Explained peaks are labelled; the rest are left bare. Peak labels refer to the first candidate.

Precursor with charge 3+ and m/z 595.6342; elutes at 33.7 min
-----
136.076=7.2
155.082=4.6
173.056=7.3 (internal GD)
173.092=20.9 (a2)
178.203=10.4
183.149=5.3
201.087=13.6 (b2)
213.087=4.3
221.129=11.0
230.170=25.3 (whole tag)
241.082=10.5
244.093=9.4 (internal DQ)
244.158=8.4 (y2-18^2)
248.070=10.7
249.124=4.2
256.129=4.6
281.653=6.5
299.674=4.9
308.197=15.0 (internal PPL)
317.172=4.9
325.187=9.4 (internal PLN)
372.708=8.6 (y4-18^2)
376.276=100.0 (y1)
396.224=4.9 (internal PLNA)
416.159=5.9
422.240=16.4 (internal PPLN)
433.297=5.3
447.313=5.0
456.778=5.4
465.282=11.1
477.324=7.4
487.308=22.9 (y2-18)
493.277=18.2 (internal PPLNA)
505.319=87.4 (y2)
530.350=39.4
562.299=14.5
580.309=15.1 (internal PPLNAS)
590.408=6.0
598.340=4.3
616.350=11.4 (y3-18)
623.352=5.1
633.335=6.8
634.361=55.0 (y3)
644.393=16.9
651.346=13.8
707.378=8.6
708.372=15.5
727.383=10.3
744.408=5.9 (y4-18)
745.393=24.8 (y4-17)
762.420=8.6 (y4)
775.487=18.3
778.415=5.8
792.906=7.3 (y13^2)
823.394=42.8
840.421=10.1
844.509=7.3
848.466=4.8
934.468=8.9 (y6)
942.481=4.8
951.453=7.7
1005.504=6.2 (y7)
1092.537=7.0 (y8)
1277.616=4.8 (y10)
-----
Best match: AEPPLNASAGDQEEK(+229.16) (secure, 99%)
PTMs: a TMT 6/10/11-plex tag on K15; Formula: C72[13C]4H122N19[15N]O29; Theoretical neutral mass: 1783.8791 Da; Mass error: +0.9 ppm; Explained intensity: 58%; Bond coverage: 9 of 14; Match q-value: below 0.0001; Source protein: Hypoxia up-regulated protein 1 (Hyou1, Q9JKR6); Residues: 926-940; Measured neutral mass: 1783.881 Da; Order taken from the database: A1-E2, P3-L5, N6-A7, G10-D11

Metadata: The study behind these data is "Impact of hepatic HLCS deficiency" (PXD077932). Species of origin: Mus musculus. Recorded for this sample: run type: fraction series; material: liver; genotype: Hlcs floxed; time: 24 h fasted; tmt mix: eGFP-injected control and iCre-injected Hlcs liver knockout; fraction: 20. Proteolytic enzyme: trypsin. Acquisition: HCD on Orbitrap Fusion Lumos.